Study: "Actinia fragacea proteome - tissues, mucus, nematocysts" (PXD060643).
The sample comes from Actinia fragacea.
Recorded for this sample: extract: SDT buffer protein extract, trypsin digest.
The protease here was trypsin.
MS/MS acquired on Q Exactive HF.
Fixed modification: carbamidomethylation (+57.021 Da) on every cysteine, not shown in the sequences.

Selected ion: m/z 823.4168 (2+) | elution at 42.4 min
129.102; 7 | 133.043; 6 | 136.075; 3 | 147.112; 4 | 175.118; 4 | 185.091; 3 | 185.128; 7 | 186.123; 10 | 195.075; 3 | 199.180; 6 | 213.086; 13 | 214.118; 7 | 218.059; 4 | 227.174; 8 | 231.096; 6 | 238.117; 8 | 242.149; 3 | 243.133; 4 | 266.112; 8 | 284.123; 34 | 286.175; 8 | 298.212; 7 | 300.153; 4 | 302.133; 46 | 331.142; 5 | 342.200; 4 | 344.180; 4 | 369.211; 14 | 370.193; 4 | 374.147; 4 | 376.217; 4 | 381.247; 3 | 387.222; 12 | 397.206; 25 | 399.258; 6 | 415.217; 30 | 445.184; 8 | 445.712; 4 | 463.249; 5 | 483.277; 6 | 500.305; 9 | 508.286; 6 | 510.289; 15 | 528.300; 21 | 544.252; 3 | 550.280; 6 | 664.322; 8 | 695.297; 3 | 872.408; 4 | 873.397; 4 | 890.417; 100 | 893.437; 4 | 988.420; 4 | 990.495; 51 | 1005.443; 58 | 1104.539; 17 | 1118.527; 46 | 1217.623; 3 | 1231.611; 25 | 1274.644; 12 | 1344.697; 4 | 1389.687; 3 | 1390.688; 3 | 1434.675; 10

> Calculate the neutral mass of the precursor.
1644.819 Da, from (m/z − 1.00728) × 2.

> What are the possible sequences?
ETALLIDPENSSSAAK
ID confidence: 99%

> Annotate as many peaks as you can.
890.417,y9
1005.443,y10
302.133,b3
1118.527,y11
284.123,b3-H2O
415.217,b4
1231.611,y12
397.206,b4-H2O
528.300,b5
510.289,b5-H2O
213.086,b2-H2O
387.222,a4
500.305,a5
227.174,internal LL
286.175,internal TAL
664.322,y7
185.128,internal AL
129.102,y1-H2O
298.212,internal ALL
231.096,b2
550.280,y6
199.180,internal LL-CO
399.258,internal TALL
463.249,y5
872.408,y9-H2O
147.112,y1
988.420,y10-NH3
376.217,y4
1344.697,y13
873.397,y9-NH3
342.200,internal LID
445.712,y9++

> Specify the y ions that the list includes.
y1, y4, y5, y6, y7, y9, y10, y11, y12 and y13.

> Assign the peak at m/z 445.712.
Assignment for m/z 445.712: y9++, i.e. the last 9 residues (PENSSSAAK), charge 2+.